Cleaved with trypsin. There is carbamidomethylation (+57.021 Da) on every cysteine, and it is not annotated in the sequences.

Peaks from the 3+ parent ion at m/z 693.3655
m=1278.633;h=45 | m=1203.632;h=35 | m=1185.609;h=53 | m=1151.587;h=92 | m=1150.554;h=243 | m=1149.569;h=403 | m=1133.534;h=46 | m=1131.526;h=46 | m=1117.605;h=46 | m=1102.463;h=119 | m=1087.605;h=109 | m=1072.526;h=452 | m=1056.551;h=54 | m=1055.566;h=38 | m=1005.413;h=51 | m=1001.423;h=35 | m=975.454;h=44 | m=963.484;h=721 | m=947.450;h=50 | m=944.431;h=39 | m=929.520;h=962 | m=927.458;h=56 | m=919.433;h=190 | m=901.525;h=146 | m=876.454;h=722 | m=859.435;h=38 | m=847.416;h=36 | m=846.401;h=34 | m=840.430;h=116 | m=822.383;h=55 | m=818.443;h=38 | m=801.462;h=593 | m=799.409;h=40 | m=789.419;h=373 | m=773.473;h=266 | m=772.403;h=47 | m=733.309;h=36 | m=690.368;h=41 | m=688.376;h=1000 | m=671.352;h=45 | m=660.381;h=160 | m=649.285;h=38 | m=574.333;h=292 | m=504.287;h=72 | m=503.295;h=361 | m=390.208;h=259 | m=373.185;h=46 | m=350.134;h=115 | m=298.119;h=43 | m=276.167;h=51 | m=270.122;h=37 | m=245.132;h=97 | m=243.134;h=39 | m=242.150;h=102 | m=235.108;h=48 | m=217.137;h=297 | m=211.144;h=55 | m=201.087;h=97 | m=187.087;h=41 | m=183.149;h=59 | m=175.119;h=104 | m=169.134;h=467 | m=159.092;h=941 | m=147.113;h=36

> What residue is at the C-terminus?
That is arginine (R).

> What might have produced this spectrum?
#1 FSRPSLIQWSSTNAINTR | 99%

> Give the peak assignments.
ion	m/z
b6	688.38
b8	929.52
immonium W	159.09
y8	876.45
y9	963.48
b7	801.46
y10	1149.57
y7	789.42
y4	503.30
y5	574.33
y3	390.21
a6	660.38
a8	901.53
y1	175.12
int(IQ)	242.15
b10-NH3	1185.61
y2	276.17
b2	235.11
y7-NH3	772.40
y3-NH3	373.19
b6-NH3	671.35
y8-NH3	859.44

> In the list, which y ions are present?
y1, y2, y3, y4, y5, y7, y8, y9 and y10.

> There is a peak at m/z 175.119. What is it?
At m/z 175.119: y1, corresponding to the last residue (R), charge 1+.

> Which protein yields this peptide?
Ferredoxin domain-containing integral membrane protein (A0A6F8EHZ4, Helicobacter pylori), residues 290 to 307 (other genes whose proteins hold it: 1).